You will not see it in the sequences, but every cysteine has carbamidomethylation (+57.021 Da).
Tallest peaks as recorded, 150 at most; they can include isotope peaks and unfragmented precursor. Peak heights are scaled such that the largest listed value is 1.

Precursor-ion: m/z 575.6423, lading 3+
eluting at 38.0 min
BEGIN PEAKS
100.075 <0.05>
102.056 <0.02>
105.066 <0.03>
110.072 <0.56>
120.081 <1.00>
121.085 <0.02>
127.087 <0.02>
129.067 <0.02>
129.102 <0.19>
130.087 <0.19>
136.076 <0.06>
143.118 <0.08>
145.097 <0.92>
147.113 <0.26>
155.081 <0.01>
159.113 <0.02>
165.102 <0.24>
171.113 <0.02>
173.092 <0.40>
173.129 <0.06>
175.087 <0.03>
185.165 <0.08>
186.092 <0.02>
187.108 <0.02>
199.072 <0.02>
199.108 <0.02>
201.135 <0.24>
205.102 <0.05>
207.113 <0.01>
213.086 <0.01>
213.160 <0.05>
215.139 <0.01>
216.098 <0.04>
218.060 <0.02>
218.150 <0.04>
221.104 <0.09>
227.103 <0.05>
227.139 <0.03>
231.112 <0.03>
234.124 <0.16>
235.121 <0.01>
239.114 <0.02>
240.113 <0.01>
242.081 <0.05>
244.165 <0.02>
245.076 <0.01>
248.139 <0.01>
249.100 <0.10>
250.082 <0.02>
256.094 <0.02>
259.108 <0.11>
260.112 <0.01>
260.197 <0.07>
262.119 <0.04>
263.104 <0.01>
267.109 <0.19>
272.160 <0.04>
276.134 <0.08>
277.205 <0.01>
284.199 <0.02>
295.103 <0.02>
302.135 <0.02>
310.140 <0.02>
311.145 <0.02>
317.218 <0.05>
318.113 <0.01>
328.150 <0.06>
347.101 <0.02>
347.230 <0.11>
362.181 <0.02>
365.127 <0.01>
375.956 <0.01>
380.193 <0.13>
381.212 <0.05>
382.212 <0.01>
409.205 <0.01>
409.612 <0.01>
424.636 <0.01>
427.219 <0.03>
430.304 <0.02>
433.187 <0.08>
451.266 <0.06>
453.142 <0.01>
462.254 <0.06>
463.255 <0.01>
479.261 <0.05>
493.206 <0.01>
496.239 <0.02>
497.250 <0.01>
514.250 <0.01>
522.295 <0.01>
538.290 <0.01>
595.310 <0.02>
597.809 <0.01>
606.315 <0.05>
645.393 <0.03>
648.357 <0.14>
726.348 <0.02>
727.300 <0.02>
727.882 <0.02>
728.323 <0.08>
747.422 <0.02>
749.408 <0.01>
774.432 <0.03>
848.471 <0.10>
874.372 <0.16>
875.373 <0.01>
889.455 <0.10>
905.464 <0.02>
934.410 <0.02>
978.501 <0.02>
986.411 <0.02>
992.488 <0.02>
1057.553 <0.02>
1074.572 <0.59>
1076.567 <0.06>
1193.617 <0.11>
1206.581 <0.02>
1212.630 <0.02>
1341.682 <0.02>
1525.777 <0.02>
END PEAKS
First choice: TAVIEHPETVSVDSLK
Posterior probability: 0.99
Close rivals: none in contention
Theoretical neutral mass: 1723.8992 Da
Error: +3.4 ppm
Explained intensity: 56%
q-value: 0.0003
Source protein: P-type Cu(2+) transporter (TPE_0417, S5ZY36)
Location: 825-840
Neutral mass: 1723.905 Da
Order not shown by the fragments: T1-A2, I4-E5, P7-E8, S11-V12
Ion assignments: imm. E 102.06, imm. H 110.07, y1-H2O 129.10, y1-NH3 130.09, int AV-CO 143.12, a2 145.10, y1 147.11, b2-H2O 155.08, int VS-CO 159.11, int AV 171.11, b2 173.09, int VI-CO 185.17, int VS 187.11, int PE-CO 199.11, int VI 213.16, int PE 227.10, int HP 235.12, int EH-CO 239.11, a3 244.17, int EH-H2O 249.10, y2 260.20, int EH 267.11, b3 272.16, int AVI 284.20, int SVD 302.14, int PET-H2O 310.14, int PET 328.15, y3 347.23, int IEH-H2O 362.18, int IEH 380.19, int PETV 427.22, y4 462.25, y4 M+1 463.26, int VIEH 479.26, int EHPE 493.21, int PETVS 514.25, y11-NH3^2+ 597.81, y11^2+ 606.32, y6 648.36, y7 747.42, y8 848.47, y10-NH3 1057.55, y10 1074.57, y11-H2O 1193.62
Probable co-eluting peptide: NFDESQIGIK, charge 2, m/z 575.79; its peaks: b2 262.12, y3 317.22, y4 430.30, y6 645.39, y7 774.43

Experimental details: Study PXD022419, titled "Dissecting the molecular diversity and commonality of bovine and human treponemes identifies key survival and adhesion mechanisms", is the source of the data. Conditions of this sample: organism: Treponema pedis; material: cell pellet. The proteins had been digested by trypsin. The mass spectrometer was Q Exactive.